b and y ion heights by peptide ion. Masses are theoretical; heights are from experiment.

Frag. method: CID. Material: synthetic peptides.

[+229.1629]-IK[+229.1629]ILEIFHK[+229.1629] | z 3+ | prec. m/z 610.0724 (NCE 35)
257.171 ... 11.0 y2++
330.705 ... 5.0 y3++
343.254 ... 3.0 b1
350.760 ... 7.0 b2++
376.276 ... 31.0 y1
387.247 ... 5.0 y4++
407.302 ... 19.0 b3++
451.768 ... 2.0 y5++
463.844 ... 28.0 b4++
513.335 ... 42.0 y2
528.365 ... 100.0 b5++
584.907 ... 46.0 b6++
658.441 ... 34.0 b7++
660.403 ... 29.0 y3
700.512 ... 1.0 b2
726.971 ... 16.0 b8++
743.482 ... 11.0 y8++
773.487 ... 15.0 y4
813.596 ... 2.0 b3
902.530 ... 10.0 y5
926.680 ... 2.0 b4
1015.614 ... 5.0 y6
1055.723 ... 7.0 b5
1128.698 ... 2.0 y7
1168.807 ... 5.0 b6
1315.875 ... 5.0 b7

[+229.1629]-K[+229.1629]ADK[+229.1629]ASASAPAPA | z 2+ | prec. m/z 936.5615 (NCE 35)
355.198 ... 2.0 y4
587.428 ... 4.0 b1
644.913 ... 5.0 b6++
658.465 ... 3.0 b2
671.336 ... 2.0 y8
680.432 ... 13.0 b7++
723.948 ... 31.0 b8++
742.373 ... 1.0 y9
759.466 ... 72.0 b9++
773.492 ... 24.0 b3
807.993 ... 17.0 b10++
843.511 ... 100.0 b11++
1099.631 ... 13.0 y10
1130.750 ... 2.0 b4
1201.787 ... 2.0 b5
1285.695 ... 2.0 y12
1359.856 ... 2.0 b7
1446.888 ... 3.0 b8
1517.925 ... 8.0 b9

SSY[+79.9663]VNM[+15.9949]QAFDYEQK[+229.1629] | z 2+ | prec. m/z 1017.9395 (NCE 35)
376.276 ... 19.0 y1
418.101 ... 6.0 b3
504.334 ... 12.0 y2
517.169 ... 7.0 b4
629.319 ... 6.0 y8++
631.212 ... 4.0 b5
633.377 ... 18.0 y3
702.837 ... 3.0 y9++
759.858 ... 11.0 y10++
778.248 ... 6.0 b6
796.440 ... 25.0 y4
809.393 ... 7.0 y11++
906.306 ... 14.0 b7
911.467 ... 44.0 y5
930.907 ... 4.0 y12++
974.424 ... 24.0 y13++
977.343 ... 100.0 b8
1058.536 ... 47.0 y6
1124.412 ... 6.0 b9
1129.573 ... 39.0 y7
1239.439 ... 11.0 b10
1257.631 ... 16.0 y8
1402.502 ... 6.0 b11
1404.667 ... 10.0 y9
1518.710 ... 15.0 y10
1531.545 ... 4.0 b12
1617.778 ... 4.0 y11
1659.603 ... 6.0 b13
1860.808 ... 2.0 y12

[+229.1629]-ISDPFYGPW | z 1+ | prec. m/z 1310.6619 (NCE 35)
430.286 ... 4.0 b2
522.235 ... 2.0 y4
545.313 ... 100.0 b3
642.366 ... 2.0 b4
766.356 ... 21.0 y6
789.434 ... 22.0 b5
881.383 ... 2.0 y7
952.498 ... 56.0 b6
968.415 ... 2.0 y8
1009.519 ... 53.0 b7
1106.572 ... 5.0 b8

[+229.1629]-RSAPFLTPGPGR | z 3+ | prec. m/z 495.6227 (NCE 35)
175.119 ... 4.0 y1
193.611 ... 4.0 y4++
237.155 ... 6.0 b2++
242.137 ... 22.0 y5++
272.674 ... 7.0 b3++
292.661 ... 6.0 y6++
321.200 ... 7.0 b4++
329.193 ... 9.0 y3
386.271 ... 21.0 b1
394.734 ... 35.0 b5++
422.737 ... 3.0 y8++
451.276 ... 49.0 b6++
471.264 ... 3.0 y9++
473.303 ... 5.0 b2
483.267 ... 100.0 y5
501.800 ... 23.0 b7++
544.340 ... 3.0 b3
550.298 ... 2.0 y11++
578.837 ... 28.0 b9++
584.315 ... 25.0 y6
627.364 ... 1.0 b10++
655.875 ... 10.0 b11++
697.399 ... 9.0 y7
788.462 ... 13.0 b5
844.468 ... 2.0 y8
901.546 ... 7.0 b6
941.520 ... 4.0 y9
1002.593 ... 7.0 b7
1012.557 ... 2.0 y10

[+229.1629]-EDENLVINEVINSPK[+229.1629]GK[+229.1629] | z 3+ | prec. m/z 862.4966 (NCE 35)
359.213 ... 10.2 b1
376.276 ... 10.2 y1
433.297 ... 13.3 y2
444.308 ... 40.8 y4++
474.240 ... 40.8 b2
487.824 ... 34.7 y5++
544.845 ... 35.7 y6++
603.282 ... 16.3 b3
650.921 ... 31.6 y8++
715.443 ... 12.2 y9++
717.325 ... 34.7 b4
772.464 ... 37.7 y10++
790.555 ... 6.1 y3
829.006 ... 39.8 y11++
830.409 ... 100.0 b5
878.540 ... 19.4 y12++
887.608 ... 80.6 y4
929.478 ... 91.8 b6
935.082 ... 9.2 y13++
974.640 ... 43.9 y5
992.104 ... 9.2 y14++
1042.562 ... 52.1 b7
1056.625 ... 46.9 y15++
1077.096 ... 6.1 b15++
1088.683 ... 64.3 y6
1105.607 ... 15.3 b16++
1114.139 ... 22.4 y16++
1156.605 ... 12.2 b8
1201.767 ... 40.8 y7
1285.647 ... 22.4 b9
1300.835 ... 11.2 y8
1384.716 ... 22.4 b10
1429.878 ... 4.1 y9
1497.800 ... 12.2 b11
1543.921 ... 7.1 y10
1611.843 ... 8.2 b12
1657.005 ... 4.1 y11
1698.875 ... 5.1 b13

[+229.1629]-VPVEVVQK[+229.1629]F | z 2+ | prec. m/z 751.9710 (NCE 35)
329.239 ... 39.0 b1
425.273 ... 2.0 y5++
523.344 ... 7.0 y2
525.360 ... 2.0 b3
587.855 ... 4.0 y8++
651.403 ... 9.0 y3
654.402 ... 8.0 b4
669.431 ... 13.0 b8++
849.540 ... 8.0 y5
852.539 ... 4.0 b6
978.582 ... 6.0 y6
980.598 ... 3.0 b7
1077.651 ... 2.0 y7
1174.703 ... 100.0 y8

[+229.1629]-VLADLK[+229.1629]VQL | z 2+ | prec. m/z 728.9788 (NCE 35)
329.239 ... 32.0 b1
415.289 ... 1.0 y5++
442.323 ... 24.0 b2
508.321 ... 1.0 y7++
513.360 ... 15.0 b3
549.868 ... 63.0 b6++
564.863 ... 1.0 y8++
599.402 ... 86.0 b7++
628.387 ... 100.0 b4
663.431 ... 93.0 b8++
716.487 ... 16.0 y4
741.471 ... 7.0 b5
829.571 ... 82.0 y5
944.598 ... 24.0 y6
1015.635 ... 34.0 y7
1098.729 ... 3.0 b6
1128.719 ... 44.0 y8
1197.797 ... 4.0 b7

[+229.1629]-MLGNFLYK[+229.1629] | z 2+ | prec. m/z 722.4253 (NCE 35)
361.211 ... 78.0 b1
376.276 ... 55.0 y1
474.295 ... 44.0 b2
531.316 ... 26.0 b3
539.339 ... 80.0 y2
645.359 ... 51.0 b4
652.423 ... 54.0 y3
792.428 ... 57.0 b5
799.492 ... 42.0 y4
905.512 ... 69.0 b6
913.534 ... 23.0 y5
970.556 ... 100.0 y6
1068.575 ... 37.0 b7
1083.640 ... 78.0 y7

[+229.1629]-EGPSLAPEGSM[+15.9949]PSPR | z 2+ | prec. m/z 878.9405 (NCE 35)
272.172 ... 2.0 y2
359.213 ... 33.0 b1
416.234 ... 16.0 b2
438.698 ... 3.0 y8++
456.257 ... 9.0 y4
513.287 ... 6.0 b3
600.319 ... 15.0 b4
603.292 ... 1.0 y5
690.324 ... 3.0 y6
713.403 ... 50.0 b5
747.345 ... 38.0 y7
784.440 ... 100.0 b6
881.493 ... 1.0 b7
973.441 ... 55.0 y9
1010.536 ... 70.0 b8
1044.478 ... 33.0 y10
1067.557 ... 3.0 b9
1154.589 ... 8.0 b10
1157.562 ... 6.0 y11
1244.594 ... 1.0 y12
1301.625 ... 10.0 b11
1341.647 ... 13.0 y13
1398.668 ... 20.0 y14
1485.709 ... 3.0 b13